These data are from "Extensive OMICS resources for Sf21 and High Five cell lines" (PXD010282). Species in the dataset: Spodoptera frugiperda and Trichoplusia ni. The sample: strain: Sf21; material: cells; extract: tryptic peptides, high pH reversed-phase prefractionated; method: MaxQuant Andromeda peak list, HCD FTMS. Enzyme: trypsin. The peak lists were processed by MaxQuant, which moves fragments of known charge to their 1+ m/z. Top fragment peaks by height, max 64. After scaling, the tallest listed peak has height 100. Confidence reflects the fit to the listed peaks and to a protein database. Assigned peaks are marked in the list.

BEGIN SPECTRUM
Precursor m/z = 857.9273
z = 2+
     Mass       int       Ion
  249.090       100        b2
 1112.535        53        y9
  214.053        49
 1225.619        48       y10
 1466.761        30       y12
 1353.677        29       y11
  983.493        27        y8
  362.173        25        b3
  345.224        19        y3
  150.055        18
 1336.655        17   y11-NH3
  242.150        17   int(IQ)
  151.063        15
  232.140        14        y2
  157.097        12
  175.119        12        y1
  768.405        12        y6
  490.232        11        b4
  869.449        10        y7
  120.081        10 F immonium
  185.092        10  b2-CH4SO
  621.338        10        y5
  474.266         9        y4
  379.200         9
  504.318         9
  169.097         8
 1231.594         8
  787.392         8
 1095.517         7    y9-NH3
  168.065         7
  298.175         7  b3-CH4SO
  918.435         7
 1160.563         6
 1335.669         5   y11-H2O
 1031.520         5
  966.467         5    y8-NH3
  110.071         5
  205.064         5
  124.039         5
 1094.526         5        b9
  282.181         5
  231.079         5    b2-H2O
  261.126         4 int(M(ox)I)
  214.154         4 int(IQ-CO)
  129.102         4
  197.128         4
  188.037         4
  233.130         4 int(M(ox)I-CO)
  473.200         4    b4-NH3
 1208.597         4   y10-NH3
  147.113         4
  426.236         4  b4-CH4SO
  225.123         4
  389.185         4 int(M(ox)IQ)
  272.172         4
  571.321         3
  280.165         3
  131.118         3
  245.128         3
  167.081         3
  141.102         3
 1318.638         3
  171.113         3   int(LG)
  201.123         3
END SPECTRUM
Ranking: {"TM(ox)IQIENTFFELGR": "99%"}
Modifications: oxidation on M2
Monoisotopic mass: 1713.8396 Da
Error: +0.3 ppm